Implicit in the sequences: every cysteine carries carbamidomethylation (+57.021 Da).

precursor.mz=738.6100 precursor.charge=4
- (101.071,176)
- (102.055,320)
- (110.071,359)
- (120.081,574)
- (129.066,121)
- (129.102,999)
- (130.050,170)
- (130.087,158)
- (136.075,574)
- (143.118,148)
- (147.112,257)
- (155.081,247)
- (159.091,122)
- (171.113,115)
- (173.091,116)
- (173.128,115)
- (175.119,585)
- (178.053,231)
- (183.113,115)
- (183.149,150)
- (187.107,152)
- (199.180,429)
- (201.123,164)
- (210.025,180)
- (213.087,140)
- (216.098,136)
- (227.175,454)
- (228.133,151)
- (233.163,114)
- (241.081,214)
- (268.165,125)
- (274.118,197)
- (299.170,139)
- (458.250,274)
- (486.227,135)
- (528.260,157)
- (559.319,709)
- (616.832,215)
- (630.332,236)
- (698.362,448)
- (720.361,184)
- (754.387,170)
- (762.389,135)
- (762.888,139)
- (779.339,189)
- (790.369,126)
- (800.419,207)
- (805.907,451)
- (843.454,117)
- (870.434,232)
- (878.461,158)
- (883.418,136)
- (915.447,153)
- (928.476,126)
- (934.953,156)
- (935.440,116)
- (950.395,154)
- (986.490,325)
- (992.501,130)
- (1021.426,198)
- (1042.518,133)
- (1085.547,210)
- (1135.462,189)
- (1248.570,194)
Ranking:
1) [Acetyl]-SEARKGPDEAEESQYDSGIESLRSLR [probable, 90%]
Formula: C121H195N37O49; Calculated mass: 2950.3904 Da; Explained intensity: 33%; Protein's organism: Homo sapiens; Precursor neutral mass: 2950.411 Da; Residues whose order the peaks leave open: E2-R4, K5-D8, E9-A10, S17-L25
Marked peaks:
- imm(Q), 101.071
- a1, 102.055
- b1, 130.050
- imm(Y), 136.075
- y1, 175.119
- b2-H2O, 241.081
- b4, 486.227
- y10²⁺, 559.319
- y11²⁺, 616.832
- y12²⁺, 698.362
- y13²⁺, 762.389
- y13²⁺ M+1, 762.888
- y14²⁺, 805.907
- y15²⁺, 870.434
- b8, 883.418
- y16²⁺, 934.953

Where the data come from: Source organism: Homo sapiens. Sample conditions: material: peripheral blood mononuclear cells; treatment: inflammatory stimulation; extract: cytoplasmic protein fraction; method: Q Exactive, shotgun LC-MS/MS. Method used for fragmentation: HCD.